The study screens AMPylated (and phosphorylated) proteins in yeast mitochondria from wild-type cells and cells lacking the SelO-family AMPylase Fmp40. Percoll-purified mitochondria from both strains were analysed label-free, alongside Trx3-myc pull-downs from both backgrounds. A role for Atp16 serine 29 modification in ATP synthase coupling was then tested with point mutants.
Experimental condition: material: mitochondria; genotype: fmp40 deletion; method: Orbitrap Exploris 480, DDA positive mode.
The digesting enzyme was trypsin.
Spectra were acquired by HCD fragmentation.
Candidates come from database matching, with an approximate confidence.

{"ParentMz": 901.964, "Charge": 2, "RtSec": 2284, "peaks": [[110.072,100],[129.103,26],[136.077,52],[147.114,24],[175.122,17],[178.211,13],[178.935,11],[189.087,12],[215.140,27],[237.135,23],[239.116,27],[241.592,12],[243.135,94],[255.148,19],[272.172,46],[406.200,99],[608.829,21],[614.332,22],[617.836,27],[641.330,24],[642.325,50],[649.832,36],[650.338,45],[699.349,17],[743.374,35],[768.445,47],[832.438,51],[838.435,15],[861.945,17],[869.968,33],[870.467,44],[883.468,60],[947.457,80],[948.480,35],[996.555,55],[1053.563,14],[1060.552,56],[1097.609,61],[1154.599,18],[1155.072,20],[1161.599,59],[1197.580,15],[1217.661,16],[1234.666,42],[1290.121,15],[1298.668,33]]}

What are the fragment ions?
ion	m/z
y1	175.122
y2	272.172
y8	832.438
y9	947.457
y10	1060.552
y11	1161.599
y12	1298.668
y12++	649.832
b2	243.135
b3	406.200
b5	642.325
b6	743.374
y2-NH3	255.148
y8-CH4SO	768.445
y9-CH4SO	883.468
y10-CH4SO	996.555
y12-CH4SO	1234.666
y12-CH4SO++	617.836
a2	215.140
a5	614.332
prec-CH4SO++	869.968
VH internal	237.135
HT internal	239.116
imm(H)	110.072
imm(Y)	136.077
y12++ 13C	650.338
prec-CH4SO++ 13C	870.467

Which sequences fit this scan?
LEYVHTLN[+0.9840]GTAM[+15.9949]AIPR (very high)

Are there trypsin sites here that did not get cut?
None.

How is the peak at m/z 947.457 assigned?
At m/z 947.457: y9, corresponding to the last 9 residues (NGTAMAIPR), charge 1+.

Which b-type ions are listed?
b2, b3, b5 and b6.

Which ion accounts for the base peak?
The ion imm(H) gives the peak at m/z 110.072; it corresponds to the immonium ion of histidine.